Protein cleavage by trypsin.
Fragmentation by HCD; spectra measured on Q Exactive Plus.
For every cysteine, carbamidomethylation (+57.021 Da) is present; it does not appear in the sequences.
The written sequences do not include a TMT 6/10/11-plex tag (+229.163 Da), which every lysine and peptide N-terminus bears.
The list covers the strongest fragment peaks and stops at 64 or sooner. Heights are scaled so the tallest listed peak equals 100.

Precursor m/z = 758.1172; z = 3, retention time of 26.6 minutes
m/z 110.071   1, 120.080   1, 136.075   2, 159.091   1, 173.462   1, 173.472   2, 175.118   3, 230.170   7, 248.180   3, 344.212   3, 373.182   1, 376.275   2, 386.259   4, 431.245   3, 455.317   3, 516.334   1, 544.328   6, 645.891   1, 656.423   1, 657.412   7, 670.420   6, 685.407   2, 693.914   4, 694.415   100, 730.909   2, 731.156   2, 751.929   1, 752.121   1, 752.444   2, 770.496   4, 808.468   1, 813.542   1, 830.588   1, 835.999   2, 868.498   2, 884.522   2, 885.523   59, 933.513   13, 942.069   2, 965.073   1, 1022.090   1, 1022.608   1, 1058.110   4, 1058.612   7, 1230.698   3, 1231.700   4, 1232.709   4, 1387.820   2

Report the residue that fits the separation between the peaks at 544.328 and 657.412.
They sit 113.084 apart, and that matches leucine or isoleucine (L/I) (residue mass 113.084).

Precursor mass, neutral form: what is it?
2271.330 Da, obtained as 3 × (m/z − 1.00728).

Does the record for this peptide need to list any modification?
No.

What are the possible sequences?
NSLILDPKPSFVLSQR - confident, 99%

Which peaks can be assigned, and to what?
m/z 694.415: y10^2
m/z 885.523: b6
m/z 933.513: y8
m/z 230.170: whole tag
m/z 657.412: b4
m/z 544.328: b3
m/z 670.420: b8^2
m/z 770.496: b5
m/z 175.118: y1
m/z 431.245: b2
m/z 455.317: internal-PK
m/z 344.212: b1
m/z 752.444: precursor-17^3
m/z 685.407: y10-18^2
m/z 835.999: b11^2
m/z 868.498: b6-17
m/z 1387.820: y10
m/z 942.069: b13^2
m/z 516.334: a3
m/z 808.468: y12^2
m/z 373.182: y3-17
m/z 645.891: y9^2
m/z 120.080: immonium F
m/z 752.121: precursor-18^3
m/z 965.073: y15^2
m/z 751.929: y11^2

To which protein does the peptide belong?
Ribosomal protein L19 (CTHT_0047080, G0S9T3, Chaetomium thermophilum), residues 532 to 547.